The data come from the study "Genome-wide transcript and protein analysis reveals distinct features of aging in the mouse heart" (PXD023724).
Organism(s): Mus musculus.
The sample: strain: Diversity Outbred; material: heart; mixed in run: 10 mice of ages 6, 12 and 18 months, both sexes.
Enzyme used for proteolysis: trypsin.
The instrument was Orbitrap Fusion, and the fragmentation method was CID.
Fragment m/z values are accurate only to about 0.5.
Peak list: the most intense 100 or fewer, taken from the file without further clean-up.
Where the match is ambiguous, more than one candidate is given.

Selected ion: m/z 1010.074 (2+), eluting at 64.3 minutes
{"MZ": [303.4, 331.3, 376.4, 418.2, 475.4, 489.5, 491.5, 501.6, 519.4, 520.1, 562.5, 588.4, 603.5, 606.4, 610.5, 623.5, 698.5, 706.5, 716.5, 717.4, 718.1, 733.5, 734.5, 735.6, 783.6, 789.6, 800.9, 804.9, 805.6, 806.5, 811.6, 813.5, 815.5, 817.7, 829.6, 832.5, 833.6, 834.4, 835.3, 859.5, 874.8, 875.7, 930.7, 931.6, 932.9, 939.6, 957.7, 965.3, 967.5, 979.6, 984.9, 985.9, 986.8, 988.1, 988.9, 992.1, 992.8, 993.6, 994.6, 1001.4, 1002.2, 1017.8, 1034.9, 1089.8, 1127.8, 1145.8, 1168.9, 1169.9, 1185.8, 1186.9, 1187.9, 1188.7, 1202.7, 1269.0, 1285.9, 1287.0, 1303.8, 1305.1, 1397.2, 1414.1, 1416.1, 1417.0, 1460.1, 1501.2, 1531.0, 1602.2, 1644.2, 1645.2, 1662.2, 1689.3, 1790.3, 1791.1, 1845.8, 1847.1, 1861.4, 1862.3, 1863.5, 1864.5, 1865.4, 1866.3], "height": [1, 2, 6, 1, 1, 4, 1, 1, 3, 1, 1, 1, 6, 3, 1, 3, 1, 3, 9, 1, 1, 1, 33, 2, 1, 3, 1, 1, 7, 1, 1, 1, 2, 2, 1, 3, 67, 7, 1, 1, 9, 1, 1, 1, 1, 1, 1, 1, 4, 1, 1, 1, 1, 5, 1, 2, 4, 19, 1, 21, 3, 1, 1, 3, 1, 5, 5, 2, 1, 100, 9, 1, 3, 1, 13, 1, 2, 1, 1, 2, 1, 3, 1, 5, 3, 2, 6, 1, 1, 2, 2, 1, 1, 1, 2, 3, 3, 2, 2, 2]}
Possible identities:
1. (tmt)-TSTSQVPSQGTLNLK(tmt) [99%]
PTMs: a TMT 6/10/11-plex tag on the N-terminus and a TMT 6/10/11-plex tag on K15
Formula: C81[13C]8H153N21[15N]2O29
Matched intensity: 75%
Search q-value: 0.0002
Protein match: Nascent polypeptide-associated complex subunit alpha, muscle-specific form (Naca, P70670)
Protein's organism: Mus musculus
Observed mass: 2018.133 Da
Residues the ladder does not order: S2-T3, S8-Q9, T11-L12
Assigned peaks:
331.3  b1
376.4  y1
489.5  y2
519.4  b3
603.5  y3
606.4  b4
706.5  a5
716.5  b5-H2O
717.4  b5-H2O iso1
734.5  b5
735.6  b5 iso1
805.6  a6
815.5  b6-H2O
833.6  b6
834.4  b6 iso1
874.8  y6
875.7  y6 iso1
1001.4  prec-H2O²⁺
1089.8  y8
1145.8  b9
1168.9  y9-H2O
1186.9  y9
1187.9  y9 iso1
1202.7  b10
1285.9  y10
1287.0  y10 iso1
1414.1  y11
1417.0  b12
1531.0  b13
1644.2  b14
1645.2  b14 iso1